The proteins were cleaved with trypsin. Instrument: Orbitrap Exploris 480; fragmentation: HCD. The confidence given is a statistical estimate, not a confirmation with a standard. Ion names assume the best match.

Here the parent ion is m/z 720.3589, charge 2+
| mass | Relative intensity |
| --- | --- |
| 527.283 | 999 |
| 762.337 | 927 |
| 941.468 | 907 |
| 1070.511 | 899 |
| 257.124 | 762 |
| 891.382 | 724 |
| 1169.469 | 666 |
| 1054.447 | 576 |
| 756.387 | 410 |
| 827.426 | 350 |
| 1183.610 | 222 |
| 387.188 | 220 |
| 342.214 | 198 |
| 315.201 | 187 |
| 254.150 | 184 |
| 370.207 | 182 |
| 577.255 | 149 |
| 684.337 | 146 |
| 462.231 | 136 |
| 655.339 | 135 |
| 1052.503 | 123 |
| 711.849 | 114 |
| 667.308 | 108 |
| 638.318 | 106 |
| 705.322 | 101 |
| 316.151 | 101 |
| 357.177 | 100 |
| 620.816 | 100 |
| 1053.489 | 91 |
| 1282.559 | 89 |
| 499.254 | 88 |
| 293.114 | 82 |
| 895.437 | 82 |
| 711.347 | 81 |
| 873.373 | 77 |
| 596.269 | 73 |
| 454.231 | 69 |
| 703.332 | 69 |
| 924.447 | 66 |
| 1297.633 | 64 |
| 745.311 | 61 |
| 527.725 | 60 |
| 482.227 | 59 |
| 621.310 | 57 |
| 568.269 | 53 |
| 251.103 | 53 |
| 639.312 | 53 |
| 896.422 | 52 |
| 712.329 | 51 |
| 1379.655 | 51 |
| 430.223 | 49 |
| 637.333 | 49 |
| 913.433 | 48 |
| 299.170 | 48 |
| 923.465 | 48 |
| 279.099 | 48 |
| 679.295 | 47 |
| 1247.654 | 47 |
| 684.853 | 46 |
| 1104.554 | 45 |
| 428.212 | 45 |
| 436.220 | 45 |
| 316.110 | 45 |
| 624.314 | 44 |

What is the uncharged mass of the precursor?
1438.703 Da = 2 × (m/z − 1.00728).

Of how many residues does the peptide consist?
The peptide has 14 residues.

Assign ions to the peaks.
257.124 [b3]; 299.170 [ANL internal]; 315.201 [y3]; 342.214 [a4]; 357.177 [NLE internal]; 370.207 [b4]; 428.212 [ANLE internal]; 430.223 [y4]; 462.231 [y9-H2O^2]; 482.227 [b5-NH3]; 499.254 [b5]; 527.283 [y5]; 596.269 [b6-NH3]; 637.333 [y6-H2O]; 638.318 [y6-NH3]; 655.339 [y6]; 667.308 [b7-NH3]; 684.337 [b7]; 684.853 [y13^2]; 711.347 [precursor-H2O^2]; 711.849 [precursor-NH3^2]; 756.387 [y7]; 827.426 [y8]; 895.437 [b9-H2O]; 896.422 [b9-NH3]; 913.433 [b9]; 923.465 [y9-H2O]; 924.447 [y9-NH3]; 941.468 [y9]; 1052.503 [y10-H2O]; 1053.489 [y10-NH3]; 1070.511 [y10]; 1183.610 [y11]; 1297.633 [y12]

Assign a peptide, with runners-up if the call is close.
  AANLENATQPDAPK: firm, 99%

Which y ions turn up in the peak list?
y3, y4, y5, y6, y7, y8, y9, y10, y11, y12 and y13.

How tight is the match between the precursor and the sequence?
The mass error is -1.4 ppm, as the calculated m/z is 720.3599.

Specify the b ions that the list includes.
b3, b4, b5, b7 and b9.